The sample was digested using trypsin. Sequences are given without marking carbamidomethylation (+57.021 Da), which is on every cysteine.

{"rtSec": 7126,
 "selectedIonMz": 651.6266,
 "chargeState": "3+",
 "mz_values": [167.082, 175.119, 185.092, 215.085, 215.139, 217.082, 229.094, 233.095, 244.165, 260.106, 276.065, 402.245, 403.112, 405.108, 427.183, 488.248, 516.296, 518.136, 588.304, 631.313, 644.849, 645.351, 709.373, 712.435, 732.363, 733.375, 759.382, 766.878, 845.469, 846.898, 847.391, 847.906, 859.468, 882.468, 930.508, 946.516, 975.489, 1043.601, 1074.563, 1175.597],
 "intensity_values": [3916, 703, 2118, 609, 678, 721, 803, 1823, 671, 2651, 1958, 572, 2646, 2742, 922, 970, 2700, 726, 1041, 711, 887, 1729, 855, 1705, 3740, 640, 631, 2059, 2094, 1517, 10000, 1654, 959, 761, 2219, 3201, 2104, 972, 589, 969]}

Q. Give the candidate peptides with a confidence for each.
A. EMCDELSIKN(deam)TDNLNR - 99%

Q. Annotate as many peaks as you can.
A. 175.12 y1; 402.25 y3; 516.30 y4; 631.31 y5; 732.36 y6; 847.39 y7; 975.49 y8; 488.25 y8(2+); 1175.60 y10; 588.30 y10(2+); 644.85 y11(2+); 709.37 y12(2+); 766.88 y13(2+); 846.90 y14(2+); 403.11 b3-H2O; 518.14 b4-H2O; 233.10 a2; 217.08 internal N(deam)T; 276.07 internal CD; 405.11 internal CDE

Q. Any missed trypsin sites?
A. No cut occurred after K9, so the count is 1.

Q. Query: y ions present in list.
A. y1, y3, y4, y5, y6, y7, y8, y10, y11, y12, y13 and y14.

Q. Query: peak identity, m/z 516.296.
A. The identity of the m/z 516.296 peak is y4: the last 4 residues (NLNR), charge 1+.